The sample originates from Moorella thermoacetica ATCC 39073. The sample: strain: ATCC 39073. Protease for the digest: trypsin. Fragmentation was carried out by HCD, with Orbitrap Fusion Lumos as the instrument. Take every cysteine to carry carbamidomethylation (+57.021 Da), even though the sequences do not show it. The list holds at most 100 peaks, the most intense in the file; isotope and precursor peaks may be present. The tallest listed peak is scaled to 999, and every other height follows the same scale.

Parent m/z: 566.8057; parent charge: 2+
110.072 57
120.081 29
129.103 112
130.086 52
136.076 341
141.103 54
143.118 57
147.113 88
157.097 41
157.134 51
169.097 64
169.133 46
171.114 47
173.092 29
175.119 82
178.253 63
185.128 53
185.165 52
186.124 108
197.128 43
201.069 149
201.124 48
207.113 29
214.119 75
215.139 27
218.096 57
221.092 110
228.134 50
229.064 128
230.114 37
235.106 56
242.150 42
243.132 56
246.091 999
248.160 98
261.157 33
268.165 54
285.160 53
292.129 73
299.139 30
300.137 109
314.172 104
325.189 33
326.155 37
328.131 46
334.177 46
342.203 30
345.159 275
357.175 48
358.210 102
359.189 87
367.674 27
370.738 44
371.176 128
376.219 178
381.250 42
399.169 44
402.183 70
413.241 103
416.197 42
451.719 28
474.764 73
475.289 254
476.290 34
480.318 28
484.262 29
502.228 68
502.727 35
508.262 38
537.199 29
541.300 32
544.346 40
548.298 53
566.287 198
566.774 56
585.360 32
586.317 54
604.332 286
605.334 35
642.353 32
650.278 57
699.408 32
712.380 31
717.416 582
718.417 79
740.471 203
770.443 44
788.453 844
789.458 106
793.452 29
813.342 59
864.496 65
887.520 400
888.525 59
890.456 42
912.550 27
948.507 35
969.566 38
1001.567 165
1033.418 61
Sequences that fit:
  MNVALEVQTK - high
Chemical formula: C48H85N13O16S | Calculated monoisotopic mass: 1131.5958 Da | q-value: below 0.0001 | Organism: Moorella thermoacetica | Observed mass: 1131.597 Da
Ion assignments: y1-H2O (129.10), y1-NH3 (130.09), internal VA-CO (143.12), y1 (147.11), internal AL-CO (157.13), internal VA (171.11), internal AL (185.13), internal NV-CO (186.12), internal NV (214.12), internal LE-CO (215.14), a2 (218.10), internal VQ (228.13), b2-NH3 (229.06), internal QT (230.11), internal LE (243.13), b2 (246.09), y2 (248.16), internal ALE (314.17), b3-NH3 (328.13), internal LEV (342.20), b3 (345.16), internal EVQ (357.18), y3-H2O (358.21), y3-NH3 (359.19), y3 (376.22), b4-NH3 (399.17), internal VALE (413.24), b4 (416.20), y4 (475.29), y4 13C (476.29), y5-H2O (586.32), y5 (604.33), y5 13C (605.33), y6-H2O (699.41), y6 (717.42), y6 13C (718.42), y7-H2O (770.44), y7 (788.45), y7 13C (789.46), y8 (887.52), y8 13C (888.53), y9 (1001.57)
Probable co-eluting peptide: YGATPVALVNK/2 at m/z 566.82, with b2 (221.09), y2 (261.16), b3 (292.13), y5 (544.35), y7 (740.47), y9 (912.55)